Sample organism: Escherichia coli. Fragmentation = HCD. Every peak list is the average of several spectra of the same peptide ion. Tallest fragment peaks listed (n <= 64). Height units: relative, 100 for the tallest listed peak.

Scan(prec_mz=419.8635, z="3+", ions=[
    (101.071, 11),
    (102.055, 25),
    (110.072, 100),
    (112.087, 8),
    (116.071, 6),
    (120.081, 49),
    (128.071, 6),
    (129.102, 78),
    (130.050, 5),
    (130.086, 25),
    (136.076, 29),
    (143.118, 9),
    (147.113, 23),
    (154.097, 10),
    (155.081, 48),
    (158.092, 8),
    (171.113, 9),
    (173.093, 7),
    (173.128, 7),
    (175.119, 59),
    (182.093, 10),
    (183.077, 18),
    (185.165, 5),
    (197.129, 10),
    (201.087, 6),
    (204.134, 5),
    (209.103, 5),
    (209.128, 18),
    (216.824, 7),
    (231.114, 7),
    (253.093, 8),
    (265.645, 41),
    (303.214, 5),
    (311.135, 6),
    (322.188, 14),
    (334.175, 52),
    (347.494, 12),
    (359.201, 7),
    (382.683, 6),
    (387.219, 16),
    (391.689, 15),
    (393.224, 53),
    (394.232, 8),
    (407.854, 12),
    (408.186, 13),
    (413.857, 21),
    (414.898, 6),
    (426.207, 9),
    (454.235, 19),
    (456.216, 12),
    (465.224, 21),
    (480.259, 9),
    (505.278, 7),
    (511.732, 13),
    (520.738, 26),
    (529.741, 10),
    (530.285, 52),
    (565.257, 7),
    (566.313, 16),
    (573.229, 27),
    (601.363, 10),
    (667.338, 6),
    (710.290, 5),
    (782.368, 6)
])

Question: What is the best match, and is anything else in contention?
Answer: QAEFDHHAFR
Posterior probability: 0.99

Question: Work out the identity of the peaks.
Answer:
a1+ 101.071
imm(E) 102.055
imm(H) 110.072
imm(R-NH3) 112.087
imm(F) 120.081
y1-NH3+ 158.092
int. AE-CO 173.093
y1+ 175.119
b2-H2O+ 182.093
b2-NH3+ 183.077
int. AE 201.087
int. HA 209.103
int. DH 253.093
y4++ 265.645
b3-H2O+ 311.135
y2+ 322.188
y5++ 334.175
y6-H2O++ 382.683
y6++ 391.689
y3+ 393.224
y3+ isotope 394.232
precursor-H2O+++ 413.857
y7-H2O++ 456.216
y7++ 465.224
y8-H2O++ 520.738
y8++ 529.741
y4+ 530.285
y9++ 565.257
b5-H2O+ 573.229
y5+ 667.338
b6-H2O+ 710.290
y6+ 782.368

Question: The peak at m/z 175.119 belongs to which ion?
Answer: The peak at m/z 175.119 comes from y1+, that is, the last residue (R), charge 1+.

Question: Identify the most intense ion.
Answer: It is imm(H) at m/z 110.072: the immonium ion of histidine.

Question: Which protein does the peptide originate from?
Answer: Aminoalkylphosphonate N-acetyltransferase (phnO, P16691), residues 26 to 35.

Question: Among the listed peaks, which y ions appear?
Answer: y1, y2, y3, y4, y5, y6, y7, y8 and y9.